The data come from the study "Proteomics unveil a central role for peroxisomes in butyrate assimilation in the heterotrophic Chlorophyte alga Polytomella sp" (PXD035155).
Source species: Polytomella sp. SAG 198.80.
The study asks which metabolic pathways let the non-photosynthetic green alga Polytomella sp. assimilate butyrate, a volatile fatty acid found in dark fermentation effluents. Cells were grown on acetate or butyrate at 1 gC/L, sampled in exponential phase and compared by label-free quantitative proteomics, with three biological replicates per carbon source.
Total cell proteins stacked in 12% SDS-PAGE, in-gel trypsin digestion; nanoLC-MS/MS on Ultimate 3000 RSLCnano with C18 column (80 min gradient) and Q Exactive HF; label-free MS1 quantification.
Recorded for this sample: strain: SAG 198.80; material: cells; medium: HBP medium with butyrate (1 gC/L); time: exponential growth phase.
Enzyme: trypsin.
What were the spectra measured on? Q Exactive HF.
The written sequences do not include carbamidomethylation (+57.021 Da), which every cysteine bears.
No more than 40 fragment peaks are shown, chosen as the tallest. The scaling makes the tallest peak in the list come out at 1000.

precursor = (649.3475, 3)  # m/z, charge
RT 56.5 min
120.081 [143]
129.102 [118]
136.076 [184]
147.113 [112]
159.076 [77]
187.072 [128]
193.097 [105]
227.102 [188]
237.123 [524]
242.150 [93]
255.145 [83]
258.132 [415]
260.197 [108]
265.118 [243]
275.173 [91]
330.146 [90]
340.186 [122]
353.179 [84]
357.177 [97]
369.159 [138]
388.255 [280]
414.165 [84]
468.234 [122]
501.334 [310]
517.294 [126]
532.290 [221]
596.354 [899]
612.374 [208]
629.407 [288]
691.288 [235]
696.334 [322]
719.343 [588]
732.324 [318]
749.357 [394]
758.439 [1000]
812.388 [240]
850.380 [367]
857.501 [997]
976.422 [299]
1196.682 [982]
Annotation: y1 +K 147.11; y2 +Q 275.17; y3 +L 388.26; y4 +I 501.33; y5 +Q 629.41; y6 +E 758.44; y7 +V 857.50; y10 +PEL 1196.68; b2 +TY 265.12; y1-H2O 129.10; y5-NH3 612.37; b7-H2O 732.32; a2 237.12; int PE 227.10; int QI 242.15; int PMT 330.15; int PEL 340.19; int VEQ 357.18; Imm-Y 136.08
Leading candidate: TYVGPMTPELVEQILQK (confidence 99%)
Molecular formula: C88H144N20O27S
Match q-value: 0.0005